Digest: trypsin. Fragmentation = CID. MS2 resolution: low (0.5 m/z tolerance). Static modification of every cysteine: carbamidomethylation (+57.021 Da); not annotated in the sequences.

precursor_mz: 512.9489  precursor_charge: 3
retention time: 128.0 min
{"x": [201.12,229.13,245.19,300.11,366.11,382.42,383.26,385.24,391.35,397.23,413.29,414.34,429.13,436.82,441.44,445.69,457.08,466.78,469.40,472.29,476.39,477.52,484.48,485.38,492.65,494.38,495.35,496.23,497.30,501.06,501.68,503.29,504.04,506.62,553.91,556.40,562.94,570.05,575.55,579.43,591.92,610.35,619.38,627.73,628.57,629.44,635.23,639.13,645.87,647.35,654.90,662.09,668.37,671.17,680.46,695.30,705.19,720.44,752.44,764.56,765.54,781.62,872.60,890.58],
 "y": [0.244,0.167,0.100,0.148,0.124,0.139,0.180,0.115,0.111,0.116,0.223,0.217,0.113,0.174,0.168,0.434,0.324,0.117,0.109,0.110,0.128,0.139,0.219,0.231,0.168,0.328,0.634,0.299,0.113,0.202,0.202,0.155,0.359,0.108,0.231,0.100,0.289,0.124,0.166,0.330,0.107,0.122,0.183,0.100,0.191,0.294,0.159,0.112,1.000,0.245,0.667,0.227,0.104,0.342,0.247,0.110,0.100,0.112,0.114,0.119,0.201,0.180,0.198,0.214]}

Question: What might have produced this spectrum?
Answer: DIAIYAPLTGEFVK - firm

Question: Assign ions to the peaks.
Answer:
397.23 → y7^2
413.29 → b4
445.69 → y8^2
562.94 → y10^2
579.43 → y5
619.38 → y11^2 or a6
629.44 → b6-H2O
647.35 → b6
654.90 → y12^2
680.46 → y6
890.58 → y8

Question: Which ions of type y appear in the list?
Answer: y5, y6, y7, y8, y10 and y12.

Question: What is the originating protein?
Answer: PTS system glucose-specific EIIA component (crr, Q93P61), residues 15 to 28; the same sequence is also encoded elsewhere (other genes: 1).

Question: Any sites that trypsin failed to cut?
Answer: It has none.

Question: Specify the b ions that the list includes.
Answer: b4 and b6.